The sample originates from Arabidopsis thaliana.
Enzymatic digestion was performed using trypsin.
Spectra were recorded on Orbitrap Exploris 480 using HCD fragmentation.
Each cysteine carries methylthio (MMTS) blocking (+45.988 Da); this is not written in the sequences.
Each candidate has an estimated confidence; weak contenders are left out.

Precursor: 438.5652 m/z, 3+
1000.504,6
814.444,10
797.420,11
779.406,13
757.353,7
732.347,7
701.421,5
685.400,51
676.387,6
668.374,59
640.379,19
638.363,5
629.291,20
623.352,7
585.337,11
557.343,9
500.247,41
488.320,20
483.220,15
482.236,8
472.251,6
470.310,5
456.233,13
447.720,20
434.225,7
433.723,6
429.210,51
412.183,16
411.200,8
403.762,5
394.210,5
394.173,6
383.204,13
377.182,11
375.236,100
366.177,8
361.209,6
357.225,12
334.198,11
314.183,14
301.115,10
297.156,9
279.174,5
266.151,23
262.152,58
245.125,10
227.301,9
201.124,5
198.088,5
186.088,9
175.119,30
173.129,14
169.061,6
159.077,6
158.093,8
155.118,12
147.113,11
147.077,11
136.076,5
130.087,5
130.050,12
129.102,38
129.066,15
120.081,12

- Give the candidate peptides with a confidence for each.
  * KGQDAEQS[Dehydrated]LLSR [fairly high]

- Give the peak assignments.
  158.093 [y1-NH3] | 173.129 [internal LS-CO] | 175.119 [y1] | 186.088 [internal GQ] | 198.088 [internal QS[Dehydrated]] | 201.124 [internal LS] | 245.125 [y2-NH3] | 262.152 [y2] | 279.174 [y5++] | 297.156 [b3-NH3] | 301.115 [internal GQD] | 314.183 [b3] | 334.198 [y6-H2O++] | 357.225 [y3-H2O] | 375.236 [y3] | 411.200 [b4-H2O] | 412.183 [b4-NH3] | 429.210 [b4] | 470.310 [y4-H2O] | 472.251 [a5] | 482.236 [b5-H2O] | 483.220 [b5-NH3] | 488.320 [y4] | 500.247 [b5] | 557.343 [y5] | 629.291 [b6] | 668.374 [y6-NH3] | 685.400 [y6] | 757.353 [b7] | 797.420 [y7-NH3] | 814.444 [y7] | 1000.504 [y9]

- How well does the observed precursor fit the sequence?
  Referenced to the computed m/z of 438.5651, the error is +0.2 ppm.

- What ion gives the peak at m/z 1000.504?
  The annotation at m/z 1000.504 is y9, which stands for the last 9 residues (DAEQSLLSR), charge 1+.

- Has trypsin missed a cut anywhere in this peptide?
  Yes; the enzyme missed 1, after K1.